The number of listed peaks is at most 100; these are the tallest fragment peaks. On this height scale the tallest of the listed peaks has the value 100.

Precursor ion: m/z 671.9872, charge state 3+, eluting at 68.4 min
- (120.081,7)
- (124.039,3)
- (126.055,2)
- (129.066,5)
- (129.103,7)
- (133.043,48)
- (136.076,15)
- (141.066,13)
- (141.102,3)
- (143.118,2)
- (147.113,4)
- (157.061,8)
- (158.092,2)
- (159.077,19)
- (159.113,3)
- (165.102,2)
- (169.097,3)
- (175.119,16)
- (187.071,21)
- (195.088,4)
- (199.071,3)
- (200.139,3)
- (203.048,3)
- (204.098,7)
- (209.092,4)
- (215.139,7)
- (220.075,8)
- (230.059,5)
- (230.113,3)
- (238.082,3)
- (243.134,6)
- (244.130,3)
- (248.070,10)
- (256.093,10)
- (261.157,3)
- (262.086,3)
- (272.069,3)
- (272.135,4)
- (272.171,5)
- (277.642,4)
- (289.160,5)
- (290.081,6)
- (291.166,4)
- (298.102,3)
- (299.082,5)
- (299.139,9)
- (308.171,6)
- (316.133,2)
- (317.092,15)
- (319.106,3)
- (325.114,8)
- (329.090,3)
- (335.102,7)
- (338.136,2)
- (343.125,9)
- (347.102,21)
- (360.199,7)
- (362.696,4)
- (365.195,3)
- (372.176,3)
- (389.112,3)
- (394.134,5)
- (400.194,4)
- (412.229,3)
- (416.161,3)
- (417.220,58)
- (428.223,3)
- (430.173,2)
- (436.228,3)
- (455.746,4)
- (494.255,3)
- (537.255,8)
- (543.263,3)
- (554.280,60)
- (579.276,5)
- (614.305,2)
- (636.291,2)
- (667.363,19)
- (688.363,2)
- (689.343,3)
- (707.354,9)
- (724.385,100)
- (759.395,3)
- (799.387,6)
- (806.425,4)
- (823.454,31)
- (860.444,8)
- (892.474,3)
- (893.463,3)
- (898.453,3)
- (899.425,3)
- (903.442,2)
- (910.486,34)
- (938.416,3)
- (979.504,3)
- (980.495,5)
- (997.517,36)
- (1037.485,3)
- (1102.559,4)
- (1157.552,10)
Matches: {"ESPAM[Oxidation]NITQQVANWHSGK": 0.90}
Molecular formula: C85H132N26O29S; Monoisotopic mass: 2012.9374 Da; Precursor mass error: +1.2 ppm; Bonds covered: 7 of 17; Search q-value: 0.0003; Stretches of unproven order: E1-S2, P3-Q10, A12-N13, S16-G17
Annotation: y1-H2O at 129.103; y1 at 147.113; b2-H2O at 199.071; y3 at 291.166; y5-NH3^2+ at 299.139; y7^2+ at 400.194; y4 at 428.223; y5 at 614.305; y7 at 799.387; y8 at 898.453; y16^2+ at 899.425

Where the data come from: The study covers Candida albicans and Proteus mirabilis HI4320. Experimental condition: strain: HI4320; medium: KBM cell culture medium; treatment: none (unconditioned medium); time: 5 h. enzyme=trypsin. Mass spectrometer: Q Exactive HF.